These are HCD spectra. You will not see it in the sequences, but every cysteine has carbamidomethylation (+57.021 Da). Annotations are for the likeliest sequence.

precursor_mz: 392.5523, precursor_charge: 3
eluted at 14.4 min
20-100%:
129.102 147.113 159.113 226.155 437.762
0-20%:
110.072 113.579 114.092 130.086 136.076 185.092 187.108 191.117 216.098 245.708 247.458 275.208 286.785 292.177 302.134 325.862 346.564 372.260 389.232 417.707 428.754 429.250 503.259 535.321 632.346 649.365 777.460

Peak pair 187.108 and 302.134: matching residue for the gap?
The difference is 115.026, which corresponds to aspartate (D), residue mass 115.027.

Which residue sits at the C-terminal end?
Lysine (K).

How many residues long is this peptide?
Residue count: 10.

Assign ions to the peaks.
147.113 [y1 +K], 275.208 [y2 +K], 372.260 [y3 +P], 535.321 [y4 +Y], 649.365 [y5 +N], 777.460 [y6 +K], 389.232 [y6^2], 437.762 [y7^2 +P], 292.177 [y7^3], 187.108 [b2 +SV], 302.134 [b3 +D], 129.102 [y1-H2O], 130.086 [y1-NH3], 632.346 [y5-NH3], 429.250 [y7-NH3^2], 159.113 [a2], 226.155 [internal PK], 503.259 [internal PKNY], 136.076 [Imm-Y]

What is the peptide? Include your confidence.
#1 SVDPKNYPKK	99%